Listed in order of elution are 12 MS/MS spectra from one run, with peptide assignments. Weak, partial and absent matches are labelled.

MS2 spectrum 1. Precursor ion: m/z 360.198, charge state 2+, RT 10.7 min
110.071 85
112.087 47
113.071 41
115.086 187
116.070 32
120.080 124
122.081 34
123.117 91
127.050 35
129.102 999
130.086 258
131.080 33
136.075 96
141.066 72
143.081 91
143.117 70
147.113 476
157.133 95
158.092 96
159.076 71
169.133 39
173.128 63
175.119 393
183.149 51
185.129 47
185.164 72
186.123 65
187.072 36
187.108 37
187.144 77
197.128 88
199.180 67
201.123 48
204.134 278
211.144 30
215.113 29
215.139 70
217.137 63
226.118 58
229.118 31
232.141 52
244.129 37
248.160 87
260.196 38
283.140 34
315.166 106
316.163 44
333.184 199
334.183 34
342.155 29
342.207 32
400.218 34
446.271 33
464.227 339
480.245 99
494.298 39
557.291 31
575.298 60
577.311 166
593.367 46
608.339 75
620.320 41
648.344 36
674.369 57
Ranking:
#1 AAIMTGR [0.95]
Formula: C29H54N10O9S; Monoisotopic mass: 718.3796 Da
Ions assigned: y1 at 175.119, y4 at 464.227, y3 at 333.184, a2 at 115.086, y5 at 577.311, y1-NH3 at 158.092, b2 at 143.081, y2 at 232.141, imm R-NH3 at 112.087, y3-NH3 at 316.163, y6 at 648.344, y2-NH3 at 215.113

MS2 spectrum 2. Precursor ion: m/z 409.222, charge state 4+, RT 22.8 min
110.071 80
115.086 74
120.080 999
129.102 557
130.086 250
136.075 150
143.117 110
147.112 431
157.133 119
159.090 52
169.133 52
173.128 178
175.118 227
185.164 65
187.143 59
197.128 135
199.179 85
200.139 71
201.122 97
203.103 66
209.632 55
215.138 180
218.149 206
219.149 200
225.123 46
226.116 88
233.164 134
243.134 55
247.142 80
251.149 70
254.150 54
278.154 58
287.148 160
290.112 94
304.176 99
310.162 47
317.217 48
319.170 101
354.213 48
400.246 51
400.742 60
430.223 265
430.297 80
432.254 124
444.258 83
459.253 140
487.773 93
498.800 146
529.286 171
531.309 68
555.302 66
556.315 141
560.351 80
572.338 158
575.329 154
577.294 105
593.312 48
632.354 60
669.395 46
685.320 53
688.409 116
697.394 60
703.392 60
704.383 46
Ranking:
#1 FRPQMSTVRPGVMK [0.95]
Formula: C71H120N22O18S2; Monoisotopic mass: 1632.8592 Da
Ions assigned: imm F at 120.080, y1-H2O at 129.102, y1 at 147.112, y1-NH3 at 130.086, b4 at 529.286, b2-NH3 at 287.148, b2 at 304.176, y9 2+ at 487.773, y8 2+ at 444.258, y2 at 278.154, internal PGV at 254.150

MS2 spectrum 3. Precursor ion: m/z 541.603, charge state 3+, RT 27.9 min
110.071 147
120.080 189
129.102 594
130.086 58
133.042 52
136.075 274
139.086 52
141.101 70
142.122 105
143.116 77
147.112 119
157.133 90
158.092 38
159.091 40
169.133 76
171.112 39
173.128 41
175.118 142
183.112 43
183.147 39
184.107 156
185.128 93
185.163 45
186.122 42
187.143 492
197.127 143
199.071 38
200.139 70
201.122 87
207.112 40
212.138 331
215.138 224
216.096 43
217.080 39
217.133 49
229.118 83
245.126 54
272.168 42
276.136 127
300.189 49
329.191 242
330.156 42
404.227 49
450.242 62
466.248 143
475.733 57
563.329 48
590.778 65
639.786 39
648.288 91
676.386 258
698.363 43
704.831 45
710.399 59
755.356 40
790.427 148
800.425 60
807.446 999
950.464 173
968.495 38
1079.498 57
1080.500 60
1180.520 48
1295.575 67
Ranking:
#1 ITLDTEC[+57.0215]NPLHGPR [0.99]
Formula: C68H111N21O23S; Monoisotopic mass: 1621.7882 Da
Ions assigned: a2 at 187.143, y6 at 676.386, y3 at 329.191, b2 at 215.138, y8 at 950.464, y7 at 790.427, imm H at 110.071, b2-H2O at 197.127, y4 at 466.248, y1 at 175.118, y11 2+ at 648.288, y11 at 1295.575, y10 2+ at 590.778, y9 M+1 at 1080.500, y8 2+ at 475.733, y9 at 1079.498, imm C(cam) at 133.042, y12 2+ at 704.831, y2 at 272.168, y13 2+ at 755.356, y1-NH3 at 158.092

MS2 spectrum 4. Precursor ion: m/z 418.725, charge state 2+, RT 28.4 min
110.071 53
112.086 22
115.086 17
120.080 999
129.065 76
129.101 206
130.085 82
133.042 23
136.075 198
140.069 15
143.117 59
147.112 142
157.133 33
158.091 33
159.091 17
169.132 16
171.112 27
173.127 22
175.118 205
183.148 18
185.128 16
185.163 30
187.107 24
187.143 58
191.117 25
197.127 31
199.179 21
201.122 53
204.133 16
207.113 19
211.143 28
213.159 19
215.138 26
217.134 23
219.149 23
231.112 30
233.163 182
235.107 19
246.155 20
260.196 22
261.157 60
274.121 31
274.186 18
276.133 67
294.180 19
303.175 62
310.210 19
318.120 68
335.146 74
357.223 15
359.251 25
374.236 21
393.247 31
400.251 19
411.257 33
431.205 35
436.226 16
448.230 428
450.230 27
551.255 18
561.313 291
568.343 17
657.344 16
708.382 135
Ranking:
#1 GAFILC[+57.0215]R [0.80]
Ions assigned: imm F at 120.080, y3 at 448.230, y4 at 561.313, y1 at 175.118, internal FI-CO at 233.163, y5 at 708.382, b2 at 129.065, y2 at 335.146, y2-NH3 at 318.120, b3 at 276.133, internal FI at 261.157, y3-NH3 at 431.205, y1-NH3 at 158.091, internal LC[+57.0215] at 274.121, imm C(cam) at 133.042, imm R-NH3 at 112.086

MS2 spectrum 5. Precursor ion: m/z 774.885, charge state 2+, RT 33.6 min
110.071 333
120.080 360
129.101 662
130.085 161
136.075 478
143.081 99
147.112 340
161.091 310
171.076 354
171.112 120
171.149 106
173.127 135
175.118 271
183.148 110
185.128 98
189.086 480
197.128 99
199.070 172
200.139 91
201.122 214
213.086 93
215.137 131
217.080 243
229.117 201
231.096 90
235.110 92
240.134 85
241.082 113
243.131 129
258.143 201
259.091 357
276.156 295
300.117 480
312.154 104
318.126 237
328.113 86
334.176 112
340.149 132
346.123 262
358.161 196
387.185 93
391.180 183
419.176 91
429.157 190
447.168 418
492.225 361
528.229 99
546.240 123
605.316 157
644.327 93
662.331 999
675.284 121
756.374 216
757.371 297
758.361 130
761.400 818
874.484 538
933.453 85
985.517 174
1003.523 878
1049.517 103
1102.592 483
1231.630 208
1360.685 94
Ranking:
#1 ETSIDESDIHKFK [0.65]
Ions assigned: y8 at 1003.523, y1-H2O at 129.101, y7 at 874.484, b3-H2O at 300.117, imm F at 120.080, y1 at 147.112, imm H at 110.071, b3 at 318.126, y10 at 1231.630, internal IDE at 358.161, y8-H2O at 985.517, y1-NH3 at 130.085, internal IDE-H2O at 340.149, b5 at 546.240, b6 at 675.284, b5-H2O at 528.229, b2-H2O at 213.086, b2 at 231.096

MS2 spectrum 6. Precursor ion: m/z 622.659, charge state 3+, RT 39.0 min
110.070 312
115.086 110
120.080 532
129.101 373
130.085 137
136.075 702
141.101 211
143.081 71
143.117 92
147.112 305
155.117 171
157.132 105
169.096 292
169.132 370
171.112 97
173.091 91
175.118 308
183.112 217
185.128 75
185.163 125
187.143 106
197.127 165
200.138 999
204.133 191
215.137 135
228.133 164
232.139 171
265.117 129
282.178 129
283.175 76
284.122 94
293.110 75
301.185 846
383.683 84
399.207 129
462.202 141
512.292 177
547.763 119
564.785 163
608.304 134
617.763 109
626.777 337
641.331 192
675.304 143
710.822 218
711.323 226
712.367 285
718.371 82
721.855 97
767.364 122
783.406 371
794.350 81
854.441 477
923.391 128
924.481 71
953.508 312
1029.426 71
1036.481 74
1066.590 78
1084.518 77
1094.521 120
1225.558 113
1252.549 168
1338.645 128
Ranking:
#1 NIPVGSTIHC[+57.0215]IEMLPGK [0.90]
Formula: C81H136N22O24S2; Monoisotopic mass: 1864.9539 Da
Ions assigned: a2 at 200.138, y3 at 301.185, y1-H2O at 129.101, imm H at 110.070, y1 at 147.112, y2 at 204.133, b2 at 228.133, y1-NH3 at 130.085, y13 2+ at 721.855, y9 at 1084.518, y3-H2O at 283.175
Probable second peptide in the scan: YEAHHGVEITDPAIVAAAELSHR, charge 4, m/z 622.32; its peaks: y1 at 175.118, b2 at 293.110, y3 at 399.207, y4 at 512.292, y5 at 641.331, y6 at 712.367, y7 at 783.406, b7 at 794.350, y8 at 854.441, b8 at 923.391, y9 at 953.508, b9 at 1036.481, y10 at 1066.590, b11 at 1252.549

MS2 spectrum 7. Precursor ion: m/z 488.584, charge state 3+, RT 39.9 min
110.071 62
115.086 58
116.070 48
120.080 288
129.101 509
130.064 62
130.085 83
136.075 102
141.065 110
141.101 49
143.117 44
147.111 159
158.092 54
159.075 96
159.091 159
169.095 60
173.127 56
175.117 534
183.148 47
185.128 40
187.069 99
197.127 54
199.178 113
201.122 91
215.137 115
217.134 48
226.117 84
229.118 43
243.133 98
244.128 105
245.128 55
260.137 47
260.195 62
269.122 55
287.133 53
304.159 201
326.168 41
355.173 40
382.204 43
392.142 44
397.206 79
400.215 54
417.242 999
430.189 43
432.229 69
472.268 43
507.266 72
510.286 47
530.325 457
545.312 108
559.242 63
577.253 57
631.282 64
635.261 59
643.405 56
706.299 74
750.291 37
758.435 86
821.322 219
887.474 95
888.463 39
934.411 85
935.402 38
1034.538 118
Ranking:
#1 ADDKFEDLILER [0.99]
Formula: C64H102N16O23; Monoisotopic mass: 1462.7304 Da
Ions assigned: y3 at 417.242, y1 at 175.117, y4 at 530.325, imm F at 120.080, b7 at 821.322, y2 at 304.159, y8 at 1034.538, internal LE-CO at 215.137, internal DK at 244.128, b2 at 187.069, internal LE at 243.133, a2 at 159.075, y7 at 887.474, internal DL-CO at 201.122, y6 at 758.435, b8 at 934.411, b6 at 706.299, b5-H2O at 559.242, b5 at 577.253, y5 at 643.405, y3-NH3 at 400.215, y1-NH3 at 158.092, y2-NH3 at 287.133, internal FED at 392.142, b4 at 430.189, internal DL at 229.118

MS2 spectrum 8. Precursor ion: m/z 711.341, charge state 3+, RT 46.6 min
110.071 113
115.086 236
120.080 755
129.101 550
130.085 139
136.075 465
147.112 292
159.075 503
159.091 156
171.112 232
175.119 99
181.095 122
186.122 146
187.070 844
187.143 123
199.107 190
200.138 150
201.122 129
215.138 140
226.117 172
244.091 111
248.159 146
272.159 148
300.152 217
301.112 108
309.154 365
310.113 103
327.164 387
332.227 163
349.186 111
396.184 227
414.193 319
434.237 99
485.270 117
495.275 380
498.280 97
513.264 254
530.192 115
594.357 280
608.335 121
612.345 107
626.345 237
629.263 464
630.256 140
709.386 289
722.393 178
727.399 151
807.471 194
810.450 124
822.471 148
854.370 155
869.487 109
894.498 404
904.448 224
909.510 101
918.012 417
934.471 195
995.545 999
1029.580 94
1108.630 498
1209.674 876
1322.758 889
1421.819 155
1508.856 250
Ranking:
#1 DGHYGVPQFNINNLEWTK [0.90]
Formula: C97H138N26O29; Monoisotopic mass: 2131.0123 Da
Ions assigned: imm F at 120.080, y1-H2O at 129.101, imm Y at 136.075, b6 at 629.263, y1 at 147.112, y7 at 904.448, imm W at 159.091, b8 at 854.370, y2 at 248.159, y1-NH3 at 130.085, b5 at 530.192, imm H at 110.071, b3 at 310.113, y3 at 434.237
Probable second peptide in the scan: DAIPTQSVLTITSNVVYGKK, charge 3, m/z 712.06; its peaks: b2 at 187.070, b3 at 300.152, y3 at 332.227, y5 at 594.357, y7 at 807.471, y8 at 894.498, y9 at 995.545, y10 at 1108.630, y11 at 1209.674, y12 at 1322.758, y13 at 1421.819, y14 at 1508.856

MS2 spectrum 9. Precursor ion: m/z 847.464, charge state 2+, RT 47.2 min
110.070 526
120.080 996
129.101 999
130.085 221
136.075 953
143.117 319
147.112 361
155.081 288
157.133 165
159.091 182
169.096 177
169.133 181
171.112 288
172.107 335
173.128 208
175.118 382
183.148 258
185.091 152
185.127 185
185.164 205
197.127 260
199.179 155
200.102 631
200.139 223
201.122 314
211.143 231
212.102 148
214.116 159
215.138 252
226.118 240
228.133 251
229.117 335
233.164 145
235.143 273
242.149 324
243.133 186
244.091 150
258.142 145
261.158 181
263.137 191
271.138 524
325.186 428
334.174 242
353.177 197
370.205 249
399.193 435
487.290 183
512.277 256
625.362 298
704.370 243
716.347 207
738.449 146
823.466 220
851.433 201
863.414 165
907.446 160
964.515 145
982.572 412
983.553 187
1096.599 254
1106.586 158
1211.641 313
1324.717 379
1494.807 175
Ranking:
#1 QAAVLDNPFILLHDK [0.99]
Formula: C78H124N20O22; Monoisotopic mass: 1692.9199 Da
Ions assigned: y1-H2O at 129.101, imm F at 120.080, b2 at 200.102, imm H at 110.070, b3 at 271.138, y3 at 399.193, y8 at 982.572, y11 at 1324.717, y1 at 147.112, a2 at 172.107, internal AAV at 242.149, y10 at 1211.641, y5 at 625.362, y4 at 512.277, y9 at 1096.599, b4 at 370.205, y1-NH3 at 130.085, b4-NH3 at 353.177, y13 at 1494.807, y6 at 738.449

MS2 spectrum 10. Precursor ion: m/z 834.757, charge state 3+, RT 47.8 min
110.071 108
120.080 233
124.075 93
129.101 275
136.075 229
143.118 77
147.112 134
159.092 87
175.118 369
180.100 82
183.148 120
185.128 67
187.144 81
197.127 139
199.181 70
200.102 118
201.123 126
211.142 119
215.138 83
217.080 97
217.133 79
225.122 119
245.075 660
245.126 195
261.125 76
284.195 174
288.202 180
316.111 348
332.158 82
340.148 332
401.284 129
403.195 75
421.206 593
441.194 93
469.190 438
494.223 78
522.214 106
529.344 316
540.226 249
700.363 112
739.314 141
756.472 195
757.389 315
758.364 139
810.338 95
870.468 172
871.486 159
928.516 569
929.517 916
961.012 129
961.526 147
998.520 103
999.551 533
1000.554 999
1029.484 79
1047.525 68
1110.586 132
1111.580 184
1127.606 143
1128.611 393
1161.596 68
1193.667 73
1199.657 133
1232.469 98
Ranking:
#1 TDLDKLEMTIETNGAIGPEDALR [0.90]
Formula: C105H176N28O40S; Monoisotopic mass: 2501.2319 Da
Ions assigned: y1 at 175.118, y7 at 757.389, y2 at 288.202, y8 at 870.468, y6 at 700.363, y10 at 998.520, b2 at 217.080, b9-H2O at 1029.484

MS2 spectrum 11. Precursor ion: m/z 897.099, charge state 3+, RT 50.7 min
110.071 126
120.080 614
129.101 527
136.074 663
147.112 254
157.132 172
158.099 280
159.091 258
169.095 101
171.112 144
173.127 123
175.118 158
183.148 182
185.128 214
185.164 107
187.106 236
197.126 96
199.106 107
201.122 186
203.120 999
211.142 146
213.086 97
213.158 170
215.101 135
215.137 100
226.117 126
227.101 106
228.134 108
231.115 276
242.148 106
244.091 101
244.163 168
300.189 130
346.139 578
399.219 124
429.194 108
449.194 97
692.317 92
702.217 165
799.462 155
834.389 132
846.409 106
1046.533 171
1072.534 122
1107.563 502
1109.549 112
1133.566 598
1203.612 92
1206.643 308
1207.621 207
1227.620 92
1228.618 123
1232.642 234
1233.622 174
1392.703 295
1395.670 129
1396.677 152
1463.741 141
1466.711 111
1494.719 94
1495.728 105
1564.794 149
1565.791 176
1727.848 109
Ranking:
#1 MVDVSDDSLYTAWVGSNFKLEGQK [0.90]
Formula: C119H181N29O40S; Monoisotopic mass: 2688.2741 Da
Ions assigned: a2 at 203.120, imm Y at 136.074, imm F at 120.080, b3 at 346.139, y1-H2O at 129.101, y10 at 1107.563, y11 at 1206.643, y12 at 1392.703, b2 at 231.115, imm W at 159.091, y1 at 147.112, y14 M+1 at 1565.791, y14 at 1564.794, y13 at 1463.741, y15 at 1727.848

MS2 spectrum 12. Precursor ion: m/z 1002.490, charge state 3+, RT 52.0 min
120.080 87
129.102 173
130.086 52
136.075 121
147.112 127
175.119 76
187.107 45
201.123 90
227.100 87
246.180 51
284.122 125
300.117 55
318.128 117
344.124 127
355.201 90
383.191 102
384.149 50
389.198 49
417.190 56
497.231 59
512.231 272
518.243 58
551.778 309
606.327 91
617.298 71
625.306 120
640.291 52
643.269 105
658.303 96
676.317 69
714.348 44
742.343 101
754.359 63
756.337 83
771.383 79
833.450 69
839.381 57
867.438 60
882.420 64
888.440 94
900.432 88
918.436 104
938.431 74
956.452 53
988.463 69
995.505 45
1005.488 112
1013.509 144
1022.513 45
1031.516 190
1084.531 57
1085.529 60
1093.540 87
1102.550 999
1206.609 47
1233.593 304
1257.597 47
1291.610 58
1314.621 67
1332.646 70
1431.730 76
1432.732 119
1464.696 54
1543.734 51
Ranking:
#1 TTDVTGTIELPEGVEMVMPGDNIQMTVK [0.99]
Formula: C127H213N31O46S3; Monoisotopic mass: 3004.4443 Da
Ions assigned: y10 at 1102.550, y10 2+ at 551.778, y11 at 1233.593, internal PEGVE at 512.231, b10 at 1031.516, y1-H2O at 129.102, b10-H2O at 1013.509, y1 at 147.112, internal PEG at 284.122, b3 at 318.128, y9 at 1005.488, internal PEGVEM at 643.269, b9 at 918.436, internal PEGV at 383.191, b7-H2O at 658.303, y5 at 606.327, internal VT at 201.123, b9-H2O at 900.432, internal PE at 227.100, b8-H2O at 771.383, y11 2+ at 617.298, y12 at 1332.646, b7 at 676.317, y9-NH3 at 988.463, y7 at 833.450, b13 at 1314.621, y10-NH3 at 1085.529, internal PGDNI at 497.231, b5 at 518.243, y10-H2O at 1084.531, b4 at 417.190, b3-H2O at 300.117, y1-NH3 at 130.086, y2 at 246.180, internal PGDN at 384.149, a4 at 389.198, b12 at 1257.597

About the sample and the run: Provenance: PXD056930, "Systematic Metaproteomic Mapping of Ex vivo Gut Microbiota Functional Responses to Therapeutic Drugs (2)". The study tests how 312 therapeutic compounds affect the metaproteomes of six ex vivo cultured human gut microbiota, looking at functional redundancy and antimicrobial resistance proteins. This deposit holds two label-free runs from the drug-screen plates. Sample conditions: organism: human gut metagenome; material: feces (ex vivo cultured gut microbiota). The proteins were cleaved with trypsin. Note that the data were acquired on Orbitrap Exploris 480 with HCD fragmentation.